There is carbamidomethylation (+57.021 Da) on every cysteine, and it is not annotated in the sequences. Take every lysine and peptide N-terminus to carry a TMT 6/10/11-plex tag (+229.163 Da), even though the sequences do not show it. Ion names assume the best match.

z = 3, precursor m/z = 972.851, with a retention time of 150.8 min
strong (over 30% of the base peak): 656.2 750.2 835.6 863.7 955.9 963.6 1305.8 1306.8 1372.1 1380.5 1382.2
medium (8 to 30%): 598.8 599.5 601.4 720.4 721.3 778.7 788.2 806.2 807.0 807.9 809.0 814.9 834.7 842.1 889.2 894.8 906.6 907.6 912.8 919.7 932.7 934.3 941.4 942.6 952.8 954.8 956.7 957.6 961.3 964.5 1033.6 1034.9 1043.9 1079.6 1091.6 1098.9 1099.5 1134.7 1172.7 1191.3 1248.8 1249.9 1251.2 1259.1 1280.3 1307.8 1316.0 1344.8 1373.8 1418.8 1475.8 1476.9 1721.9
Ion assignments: 656.2 -> b7++; 720.4 -> y6; 750.2 -> b9++; 834.7 -> y20+++ or b11++; 863.7 -> b12++; 963.6 -> y8; 964.5 -> y8 13C; 1034.9 -> b15++; 1099.5 -> b16++; 1172.7 -> b17++; 1248.8 -> y11; 1249.9 -> b19-H2O++; 1251.2 -> y20++; 1259.1 -> b19++; 1305.8 -> y12; 1306.8 -> y12 13C; 1372.1 -> b21++; 1418.8 -> y13; 1475.8 -> y14
Likeliest peptide: EGFKFENMGIGGLDNEFATILR
Estimated probability: 99%
Also possible: none
Mods: only the fixed ones
Calculated mass: 2915.5257 Da
Bonds covered: 13 of 21
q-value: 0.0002
Stretches of unproven order: E1-G2, F3-N7, L13-D14, A18-T19

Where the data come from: Species of origin: Paratrimastix pyriformis. Sample details: material: cells; tmt channels: differential centrifugation subcellular fractions (LOPIT). Protease used: trypsin. Data were collected with CID fragmentation on Orbitrap Fusion. Fragment tolerance: 0.5 m/z.